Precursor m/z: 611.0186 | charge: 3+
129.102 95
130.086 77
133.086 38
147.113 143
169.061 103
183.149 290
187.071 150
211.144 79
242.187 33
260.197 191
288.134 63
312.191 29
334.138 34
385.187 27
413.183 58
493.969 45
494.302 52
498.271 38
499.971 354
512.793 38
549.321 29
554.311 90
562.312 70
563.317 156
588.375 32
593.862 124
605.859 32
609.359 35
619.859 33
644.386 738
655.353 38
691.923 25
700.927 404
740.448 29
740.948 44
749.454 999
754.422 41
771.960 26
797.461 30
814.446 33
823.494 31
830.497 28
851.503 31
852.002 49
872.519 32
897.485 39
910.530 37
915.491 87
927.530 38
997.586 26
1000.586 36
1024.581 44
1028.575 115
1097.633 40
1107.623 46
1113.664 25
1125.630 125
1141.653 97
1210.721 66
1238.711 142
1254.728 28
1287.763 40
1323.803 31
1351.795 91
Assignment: EGFPITSLREINTILK
Confidence: very strong, 99%
Chemical formula: C83H139N21O25
Calculated mass: 1830.0251 Da
Precursor error: +4.8 ppm
Matched intensity: 67%
Bonds covered: 10 of 15
Neutral mass: 1830.034 Da
Order not shown by the fragments: S7-R9, E10-I11, N12-I14
Marked peaks: 749.454 [y13^2]; 644.386 [y11^2]; 700.927 [y12^2]; 499.971 [y13^3]; 183.149 [internal PI-28]; 260.197 [y2]; 187.071 [b2]; 147.113 [y1]; 593.862 [y10^2]; 169.061 [b2-18]; 129.102 [y1-18]; 211.144 [internal PI]; 130.086 [y1-17]; 413.183 [b4-18]; 852.002 [y15^2 M+1]; 740.948 [y13-17^2]; 1287.763 [y11]; 334.138 [b3]; 242.187 [y2-18]; 588.375 [y5]; 851.503 [y15^2]; 312.191 [internal PIT]; 740.448 [y13-18^2]; 830.497 [y7]; 691.923 [y12-18^2]

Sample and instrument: The sample analysed here came from Homo sapiens. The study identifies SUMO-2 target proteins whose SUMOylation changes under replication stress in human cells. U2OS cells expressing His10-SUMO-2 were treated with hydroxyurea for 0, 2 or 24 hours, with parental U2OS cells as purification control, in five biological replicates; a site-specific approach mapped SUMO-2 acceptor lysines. Sample conditions: strain: U2OS; treatment: hydroxyurea; time: 24 h; extract: His10-SUMO-2 conjugate purification (denaturing). The protein sample was treated with trypsin for digestion. The data were collected using HCD fragmentation.